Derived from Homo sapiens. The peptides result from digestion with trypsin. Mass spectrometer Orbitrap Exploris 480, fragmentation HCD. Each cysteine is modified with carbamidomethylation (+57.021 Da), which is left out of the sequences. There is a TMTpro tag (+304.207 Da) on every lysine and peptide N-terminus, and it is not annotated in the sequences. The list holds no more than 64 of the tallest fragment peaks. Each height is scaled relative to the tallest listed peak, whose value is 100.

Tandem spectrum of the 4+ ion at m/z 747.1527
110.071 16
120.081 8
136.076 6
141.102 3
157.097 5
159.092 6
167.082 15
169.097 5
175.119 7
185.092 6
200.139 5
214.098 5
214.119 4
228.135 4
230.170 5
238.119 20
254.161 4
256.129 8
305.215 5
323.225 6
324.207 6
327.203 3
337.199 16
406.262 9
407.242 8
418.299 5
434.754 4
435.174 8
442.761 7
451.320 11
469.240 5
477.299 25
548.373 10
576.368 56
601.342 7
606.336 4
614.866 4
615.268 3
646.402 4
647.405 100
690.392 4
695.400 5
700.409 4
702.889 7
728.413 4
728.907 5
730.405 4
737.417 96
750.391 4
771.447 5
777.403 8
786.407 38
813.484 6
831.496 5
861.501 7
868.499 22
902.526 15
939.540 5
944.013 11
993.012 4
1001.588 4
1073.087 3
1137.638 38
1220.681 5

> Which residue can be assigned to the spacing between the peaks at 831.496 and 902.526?
Peak-to-peak difference 71.030; matches alanine (A), residue mass 71.037.

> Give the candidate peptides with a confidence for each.
TAVAPSAVNLADPRT[+79.9663]PTAPAVNLAGAR [firm]

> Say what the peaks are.
141.102 -> internal-AP-CO, 157.097 -> internal-PS-CO, 167.082 -> internal-PS-H2O, 169.097 -> internal-AP, 175.119 -> y1, 185.092 -> internal-PS, 200.139 -> internal-NL-CO, 214.119 -> internal-VN, 228.135 -> internal-NL, 238.119 -> internal-APS-H2O, 254.161 -> internal-PR, 256.129 -> internal-APS, 305.215 -> intact tag, 327.203 -> internal-VNL, 406.262 -> b1, 434.754 -> y9++, 435.174 -> internal-PRT[+79.9663], 469.240 -> internal-PSAVN, 477.299 -> b2, 548.373 -> a3, 576.368 -> b3, 601.342 -> y6, 647.405 -> b4, 700.409 -> y7, 737.417 -> y15-H3PO4++, 771.447 -> y8, 777.403 -> y15-H2O++, 786.407 -> y15++, 813.484 -> b6-H2O, 831.496 -> b6, 868.499 -> y9, 902.526 -> b7, 939.540 -> y10, 944.013 -> y19-H3PO4++, 1001.588 -> b8, 1137.638 -> y12, 1220.681 -> y13-H3PO4

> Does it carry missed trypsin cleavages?
The missed-cleavage count is 1, with no cut after R14.

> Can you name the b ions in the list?
b1, b2, b3, b4, b6, b7 and b8.